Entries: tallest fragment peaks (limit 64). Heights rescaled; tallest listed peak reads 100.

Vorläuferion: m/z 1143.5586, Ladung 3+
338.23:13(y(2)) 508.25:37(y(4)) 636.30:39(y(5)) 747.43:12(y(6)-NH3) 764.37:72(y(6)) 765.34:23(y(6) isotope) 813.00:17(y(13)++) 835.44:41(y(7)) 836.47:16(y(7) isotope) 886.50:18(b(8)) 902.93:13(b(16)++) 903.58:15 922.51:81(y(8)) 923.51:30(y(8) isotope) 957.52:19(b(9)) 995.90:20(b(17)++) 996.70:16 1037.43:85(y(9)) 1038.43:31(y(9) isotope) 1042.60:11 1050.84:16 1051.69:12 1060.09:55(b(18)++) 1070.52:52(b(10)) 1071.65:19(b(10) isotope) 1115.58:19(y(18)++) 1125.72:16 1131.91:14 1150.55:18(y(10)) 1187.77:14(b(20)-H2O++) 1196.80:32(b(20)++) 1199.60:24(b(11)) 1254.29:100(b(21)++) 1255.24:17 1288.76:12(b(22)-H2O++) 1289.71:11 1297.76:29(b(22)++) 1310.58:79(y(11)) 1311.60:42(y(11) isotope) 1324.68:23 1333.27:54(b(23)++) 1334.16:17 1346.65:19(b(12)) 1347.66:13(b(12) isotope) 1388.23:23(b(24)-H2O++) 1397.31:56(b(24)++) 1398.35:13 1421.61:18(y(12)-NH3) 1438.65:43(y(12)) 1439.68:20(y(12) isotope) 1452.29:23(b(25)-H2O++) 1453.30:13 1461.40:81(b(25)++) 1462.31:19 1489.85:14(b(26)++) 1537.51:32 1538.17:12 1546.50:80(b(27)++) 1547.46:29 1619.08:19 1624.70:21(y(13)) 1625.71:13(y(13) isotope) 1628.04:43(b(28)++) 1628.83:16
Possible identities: {"GPLTFRDVAIEFSLEEWQC(cam)LDSAQQGLYR": "almost certain"}
Calculated monoisotopic mass: 3427.6507 Da
Cleavages seen: 18 of 28
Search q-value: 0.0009
Precursor neutral mass: 3427.654 Da

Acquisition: Experimental condition: run type: standard; material: synthetic tryptic peptide pool. Fragmentation by CID; spectra measured on Orbitrap Fusion ETD. Fragment m/z values are accurate only to about 0.5. Sample: chemically synthesised peptides.